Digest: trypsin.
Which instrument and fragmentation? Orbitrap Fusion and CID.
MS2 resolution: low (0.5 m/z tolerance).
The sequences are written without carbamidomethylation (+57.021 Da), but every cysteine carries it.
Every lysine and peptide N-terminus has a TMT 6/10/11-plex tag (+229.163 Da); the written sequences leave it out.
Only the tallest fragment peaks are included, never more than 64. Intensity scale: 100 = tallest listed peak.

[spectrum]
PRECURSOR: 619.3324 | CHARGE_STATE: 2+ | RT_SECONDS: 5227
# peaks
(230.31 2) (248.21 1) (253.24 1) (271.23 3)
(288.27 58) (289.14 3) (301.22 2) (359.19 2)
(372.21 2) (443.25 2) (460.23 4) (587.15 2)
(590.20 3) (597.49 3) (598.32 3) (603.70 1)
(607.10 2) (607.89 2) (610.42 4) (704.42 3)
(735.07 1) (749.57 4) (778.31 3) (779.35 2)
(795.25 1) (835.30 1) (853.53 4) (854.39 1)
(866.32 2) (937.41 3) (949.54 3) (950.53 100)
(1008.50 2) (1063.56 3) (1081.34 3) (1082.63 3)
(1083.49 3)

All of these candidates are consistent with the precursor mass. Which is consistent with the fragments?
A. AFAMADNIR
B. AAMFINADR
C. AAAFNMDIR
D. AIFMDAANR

Candidate C.

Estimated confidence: 0.99
Peak labels:
271.23 → y2-NH3
288.27 → y2
301.22 → b1
372.21 → b2
443.25 → b3
590.20 → b4
610.42 → parent-H2O++
704.42 → b5
778.31 → y6-NH3
866.32 → y7
937.41 → y8
950.53 → b7
1063.56 → b8